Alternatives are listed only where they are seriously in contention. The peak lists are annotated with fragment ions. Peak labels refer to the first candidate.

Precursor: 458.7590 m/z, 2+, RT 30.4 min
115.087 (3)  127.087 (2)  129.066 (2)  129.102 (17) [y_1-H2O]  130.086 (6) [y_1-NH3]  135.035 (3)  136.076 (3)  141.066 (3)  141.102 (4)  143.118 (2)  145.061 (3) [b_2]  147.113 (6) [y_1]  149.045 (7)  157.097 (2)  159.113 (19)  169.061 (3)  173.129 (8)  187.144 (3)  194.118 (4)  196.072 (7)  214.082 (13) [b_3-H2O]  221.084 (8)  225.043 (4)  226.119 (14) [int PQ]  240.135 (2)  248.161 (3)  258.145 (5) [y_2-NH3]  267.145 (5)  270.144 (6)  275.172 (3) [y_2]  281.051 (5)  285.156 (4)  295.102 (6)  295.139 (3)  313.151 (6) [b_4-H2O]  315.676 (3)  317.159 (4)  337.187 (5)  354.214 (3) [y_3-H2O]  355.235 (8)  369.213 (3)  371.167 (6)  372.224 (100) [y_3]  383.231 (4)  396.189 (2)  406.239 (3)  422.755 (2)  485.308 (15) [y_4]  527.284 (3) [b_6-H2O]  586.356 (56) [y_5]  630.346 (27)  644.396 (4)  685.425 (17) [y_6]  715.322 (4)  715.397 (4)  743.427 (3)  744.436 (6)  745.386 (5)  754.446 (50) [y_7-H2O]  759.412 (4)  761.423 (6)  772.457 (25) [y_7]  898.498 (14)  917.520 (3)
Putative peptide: GSSVTIPQK 99%
Chemical formula: C39H69N11O14 | Calculated monoisotopic mass: 915.5025 Da | Mass error: +1.0 ppm | Explained intensity: 59% | Bonds covered: 7 of 8 | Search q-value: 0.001

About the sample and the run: This one is from Homo sapiens. Conditions of this sample: material: primary tumor tissue (colon); clinical group: gastrointestinal stromal tumor; extract: HLA class I peptides (W6/32 immunoprecipitation). No digest: the peptides were measured without adding a protease. MS used: Orbitrap Ascend.